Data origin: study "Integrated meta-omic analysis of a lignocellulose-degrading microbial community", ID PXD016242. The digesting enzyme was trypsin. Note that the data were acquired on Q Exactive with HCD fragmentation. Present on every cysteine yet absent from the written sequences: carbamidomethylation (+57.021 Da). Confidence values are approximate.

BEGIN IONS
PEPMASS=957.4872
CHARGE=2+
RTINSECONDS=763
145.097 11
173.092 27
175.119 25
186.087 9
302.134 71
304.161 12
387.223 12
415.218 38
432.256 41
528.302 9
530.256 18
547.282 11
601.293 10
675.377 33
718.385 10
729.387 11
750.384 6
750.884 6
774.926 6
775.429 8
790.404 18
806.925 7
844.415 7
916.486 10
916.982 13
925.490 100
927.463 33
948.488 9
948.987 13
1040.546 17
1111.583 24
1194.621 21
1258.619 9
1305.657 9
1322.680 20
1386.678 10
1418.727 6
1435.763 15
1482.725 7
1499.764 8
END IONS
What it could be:
1) TAEIIQM[Oxidation]ALHDKDREK - high, 99%
PTMs: oxidation on M7
Elemental formula: C80H136N24O28S
Error: -4.1 ppm
Explained intensity: 86%
Bond coverage: 12 of 15
Measured neutral mass: 1912.960 Da
Residues the ladder does not order: T1-A2, R14-K16
What each peak is: 925.490 = precursor-CH4SO++ | 302.134 = b3 | 432.256 = y3 | 415.218 = b4 | 927.463 = y7 | 675.377 = y5 | 173.092 = b2 | 1111.583 = y9 | 1194.621 = y10-CH4SO | 1322.680 = y11-CH4SO | 530.256 = y4-NH3 | 790.404 = y6 | 1040.546 = y8 | 1435.763 = y12-CH4SO | 948.987 = precursor-H2O++ M+1 | 387.223 = a4 | 547.282 = y4 | 145.097 = a2 | 1386.678 = y11 | 718.385 = y12-CH4SO++ | 948.488 = precursor-H2O++ | 1258.619 = y10 | 528.302 = b5 | 1499.764 = y12 | 775.429 = y13-CH4SO++ M+1 | 806.925 = y13++ | 1482.725 = b13 | 1418.727 = b13-CH4SO | 750.884 = y12++ M+1 | 774.926 = y13-CH4SO++ | 750.384 = y12++